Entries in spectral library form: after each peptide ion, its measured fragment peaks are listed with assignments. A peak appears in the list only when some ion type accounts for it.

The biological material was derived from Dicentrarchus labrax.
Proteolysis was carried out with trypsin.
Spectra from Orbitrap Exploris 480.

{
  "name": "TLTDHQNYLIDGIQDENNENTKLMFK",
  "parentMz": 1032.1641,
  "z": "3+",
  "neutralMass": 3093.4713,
  "mass_to_charge": [129.102,136.076,147.113,187.144,215.139,294.181,425.222,538.307,696.336,810.377,973.437,1086.525,1124.583,1199.608,1238.622,1314.626,1371.656,1482.688,1483.695,1593.722],
  "intensity": [55.9,47.3,66.4,44.7,25.4,62.4,46.4,31.4,26.2,34.5,85.2,100.0,27.4,51.1,32.2,40.2,59.6,47.1,47.5,28.9],
  "assignment": ["y1-H2O+","immonium Y","y1+","a2+","b2+","y2+","y3+","y4+","b6+","b7+","b8+","b9+","y9+","b10+","y10+","b11+","b12+","y12+","y12+ isotope","y13-NH3+"]
}
Estimated probability: 0.99

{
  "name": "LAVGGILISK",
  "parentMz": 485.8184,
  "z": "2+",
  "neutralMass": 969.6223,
  "mass_to_charge": [129.102,130.086,143.118,147.113,157.097,157.134,171.113,185.129,228.135,234.145,284.198,327.203,341.218,347.229,460.313,630.418,687.441,786.510,857.544],
  "intensity": [70.6,17.4,15.1,27.6,7.3,81.1,8.2,100.0,12.9,19.2,6.6,6.6,30.7,17.9,14.1,16.8,88.7,71.9,33.4],
  "assignment": ["y1-H2O+","y1-NH3+","int. AV-CO","y1+","int. VG","a2+","int. AV","b2+","int. AVG","y2+","b3+","int. VGGI","b4+","y3+","y4+","y6+","y7+","y8+","y9+"]
}
Estimated probability: 0.99